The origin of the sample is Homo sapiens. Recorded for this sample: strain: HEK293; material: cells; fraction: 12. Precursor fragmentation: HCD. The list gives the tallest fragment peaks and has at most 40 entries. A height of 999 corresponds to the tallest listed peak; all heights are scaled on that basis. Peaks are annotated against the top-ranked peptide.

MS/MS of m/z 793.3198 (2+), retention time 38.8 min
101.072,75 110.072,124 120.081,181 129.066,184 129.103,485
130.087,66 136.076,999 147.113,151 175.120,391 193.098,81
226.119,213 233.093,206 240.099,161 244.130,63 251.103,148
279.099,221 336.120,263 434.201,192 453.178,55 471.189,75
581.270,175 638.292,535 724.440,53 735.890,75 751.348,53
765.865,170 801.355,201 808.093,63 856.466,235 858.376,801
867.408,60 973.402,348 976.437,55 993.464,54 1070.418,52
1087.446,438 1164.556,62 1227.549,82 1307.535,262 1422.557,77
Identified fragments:
136.076  imm(Y)
858.376  y8
638.292  y6
1087.446  y10
175.120  y1
973.402  y9
336.120  b3
1307.535  y12
279.099  b2
801.355  y7
434.201  y4
120.081  imm(F)
581.270  y5
251.103  a2
1422.557  y13
1070.418  y10-NH3
First choice: YN(deam)GYNDGYGFGSDR
Confidence: almost certain
Modified residues: deamidation on N2; Calculated monoisotopic mass: 1584.6117 Da; Precursor mass error: +8.4 ppm; Intensity explained: 65%; Bonds covered: 11 of 13; Taxon: Homo sapiens; Residues whose order the peaks leave open: G11-D13